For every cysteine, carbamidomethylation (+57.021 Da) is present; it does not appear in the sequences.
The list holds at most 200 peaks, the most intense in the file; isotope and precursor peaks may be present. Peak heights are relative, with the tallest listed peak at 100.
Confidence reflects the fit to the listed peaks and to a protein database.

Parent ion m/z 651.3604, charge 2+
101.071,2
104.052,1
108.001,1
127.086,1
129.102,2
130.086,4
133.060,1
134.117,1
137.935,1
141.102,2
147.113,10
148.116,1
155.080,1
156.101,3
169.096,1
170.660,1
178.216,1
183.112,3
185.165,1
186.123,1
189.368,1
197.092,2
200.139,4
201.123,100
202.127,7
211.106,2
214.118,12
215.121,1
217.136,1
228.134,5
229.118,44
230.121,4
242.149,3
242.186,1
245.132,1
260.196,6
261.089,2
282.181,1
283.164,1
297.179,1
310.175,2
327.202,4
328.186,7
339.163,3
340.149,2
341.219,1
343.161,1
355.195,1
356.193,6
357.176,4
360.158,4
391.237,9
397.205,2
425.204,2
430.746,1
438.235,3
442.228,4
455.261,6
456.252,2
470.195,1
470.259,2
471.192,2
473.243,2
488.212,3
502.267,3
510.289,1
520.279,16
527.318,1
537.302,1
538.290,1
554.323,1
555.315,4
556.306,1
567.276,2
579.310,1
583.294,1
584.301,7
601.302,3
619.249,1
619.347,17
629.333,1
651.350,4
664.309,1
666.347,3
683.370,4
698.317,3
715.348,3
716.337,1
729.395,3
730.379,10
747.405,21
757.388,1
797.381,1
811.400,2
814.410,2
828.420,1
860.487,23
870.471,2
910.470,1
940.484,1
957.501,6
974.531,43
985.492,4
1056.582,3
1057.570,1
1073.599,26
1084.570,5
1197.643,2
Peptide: DIVNLQVEMIK (prob. 99%)
Formula: C57H100N14O18S
Mass error: +0.1 ppm
Backbone bonds with an ion: 9 of 10
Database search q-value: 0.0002
Residues the ladder does not order: D1-I2
Fragment ions: y(1) = 147.113, y(2) = 260.196, y(3) = 391.237, y(4) = 520.279, y(5) = 619.347, y(5) 2+ = 310.175, y(6) = 747.405, y(7) = 860.487, y(7) 2+ = 430.746, y(8) = 974.531, y(9) = 1073.599, y(9) 2+ = 537.302, b(2) = 229.118, b(3) = 328.186, b(4) = 442.228, b(5) = 555.315, b(6) = 683.370, y(1)-H2O = 129.102, y(1)-NH3 = 130.086, y(2)-H2O = 242.186, y(4)-H2O = 502.267, y(6)-H2O = 729.395, y(6)-NH3 = 730.379, y(8)-NH3 = 957.501, y(9)-NH3 = 1056.582, b(2)-H2O = 211.106, b(4)-NH3 = 425.204, b(5)-NH3 = 538.290, b(6)-NH3 = 666.347, a(2) = 201.123, a(5) = 527.318, int VN-CO = 186.123, int NL-CO = 200.139, int VN = 214.118, int MI-CO = 217.136, int NL = 228.134, int LQ = 242.149, int MI = 245.132, int EM = 261.089, int IVN = 327.202, int QVE-H2O = 339.163, int LQV = 341.219, int NLQ = 356.193, int QVE = 357.176, int VEM = 360.158, int VNLQ = 455.261, int LQVE = 470.259, int VEMI = 473.243, int QVEM = 488.212, immonium Q = 101.071, immonium M = 104.052, y(1) M+1 = 148.116, a(2) M+1 = 202.127, int VN M+1 = 215.121, b(2) M+1 = 230.121

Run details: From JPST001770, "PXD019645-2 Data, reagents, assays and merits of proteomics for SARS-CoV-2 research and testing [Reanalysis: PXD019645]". Protein digestion was performed with trypsin. Instrument = Orbitrap Fusion Lumos.